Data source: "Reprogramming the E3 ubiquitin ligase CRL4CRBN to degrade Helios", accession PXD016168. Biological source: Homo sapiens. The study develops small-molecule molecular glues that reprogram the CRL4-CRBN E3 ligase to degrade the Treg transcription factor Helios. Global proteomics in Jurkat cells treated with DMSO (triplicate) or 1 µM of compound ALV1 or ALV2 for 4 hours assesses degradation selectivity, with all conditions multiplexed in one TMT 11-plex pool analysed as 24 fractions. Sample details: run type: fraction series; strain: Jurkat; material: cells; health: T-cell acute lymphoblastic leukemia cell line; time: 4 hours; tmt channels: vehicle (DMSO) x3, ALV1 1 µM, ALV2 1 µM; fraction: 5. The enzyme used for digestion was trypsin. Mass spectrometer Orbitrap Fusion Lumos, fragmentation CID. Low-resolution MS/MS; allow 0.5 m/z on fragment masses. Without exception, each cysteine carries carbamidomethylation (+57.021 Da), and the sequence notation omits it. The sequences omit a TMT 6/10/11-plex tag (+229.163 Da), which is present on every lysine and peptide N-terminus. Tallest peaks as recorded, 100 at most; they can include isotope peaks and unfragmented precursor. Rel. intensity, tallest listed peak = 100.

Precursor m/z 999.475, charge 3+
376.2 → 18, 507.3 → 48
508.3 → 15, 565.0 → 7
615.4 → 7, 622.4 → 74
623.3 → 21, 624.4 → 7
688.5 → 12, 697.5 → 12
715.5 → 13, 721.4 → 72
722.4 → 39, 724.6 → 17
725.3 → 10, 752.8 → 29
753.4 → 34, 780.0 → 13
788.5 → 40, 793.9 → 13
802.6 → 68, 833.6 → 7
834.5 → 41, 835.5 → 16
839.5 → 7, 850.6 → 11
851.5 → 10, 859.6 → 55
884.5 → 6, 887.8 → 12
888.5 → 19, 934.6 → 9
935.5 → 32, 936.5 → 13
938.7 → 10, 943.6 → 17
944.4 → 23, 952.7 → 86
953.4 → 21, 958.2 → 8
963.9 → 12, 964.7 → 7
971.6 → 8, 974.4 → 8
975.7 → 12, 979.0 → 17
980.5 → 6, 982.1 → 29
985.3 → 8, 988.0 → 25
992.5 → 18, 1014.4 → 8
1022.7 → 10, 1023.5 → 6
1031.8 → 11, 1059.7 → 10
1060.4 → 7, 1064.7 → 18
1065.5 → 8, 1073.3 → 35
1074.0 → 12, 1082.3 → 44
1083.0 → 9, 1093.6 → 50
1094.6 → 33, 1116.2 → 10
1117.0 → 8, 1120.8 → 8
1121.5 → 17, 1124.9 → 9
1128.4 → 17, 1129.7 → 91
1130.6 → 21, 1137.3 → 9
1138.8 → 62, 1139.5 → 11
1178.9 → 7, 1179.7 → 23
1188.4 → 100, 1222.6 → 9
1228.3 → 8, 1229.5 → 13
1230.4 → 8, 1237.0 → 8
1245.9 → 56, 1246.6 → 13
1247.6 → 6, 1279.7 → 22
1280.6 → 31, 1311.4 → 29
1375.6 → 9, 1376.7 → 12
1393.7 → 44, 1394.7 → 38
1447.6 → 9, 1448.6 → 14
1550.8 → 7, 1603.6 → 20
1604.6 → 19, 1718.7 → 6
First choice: HTQENCETW(+31.99)GVNGETGTLVDMK
Conf.: good, 90%
Alternatives: none found
Modifications: dioxidation on W9; Molecular formula: C119[13C]8H200N32[15N]2O45S2; Calculated monoisotopic mass: 2995.4057 Da; Share of listed intensity explained: 68%; Bonds covered: 17 of 21; Taxon: Homo sapiens; Observed mass: 2995.403 Da; Order not fixed by the main ion series: H1-E4, C6-E7
Peaks accounted for:
y1 376.2
y2 507.3
y2 isotope 508.3
b7++ 565.0
b8++ 615.4
y3 622.4
y3 isotope 623.3
y11-H2O++ 688.5
y11++ 697.5
y4 721.4
y4 isotope 722.4
b9++ 724.6
b4 725.3
b10++ 752.8
b11++ 802.6
y5 834.5
y5 isotope 835.5
b5 839.5
b12-H2O++ 850.6
b12++ 859.6
y14++ 884.5
b13++ 887.8
y6 935.5
y6 isotope 936.5
b14-H2O++ 943.6
b14++ 952.7
y7 992.5
b16-H2O++ 1022.7
b17++ 1082.3
y8 1093.6
y8 isotope 1094.6
b7 1128.4
b18-H2O++ 1129.7
b18++ 1138.8
b19-H2O++ 1178.9
b19++ 1188.4
y9 1222.6
b8 1229.5
b8 isotope 1230.4
b20++ 1245.9
y10 1279.7
b21++ 1311.4
y11-NH3 1376.7
y11 1393.7
y11 isotope 1394.7
b9 1447.6
b11 1603.6
b11 isotope 1604.6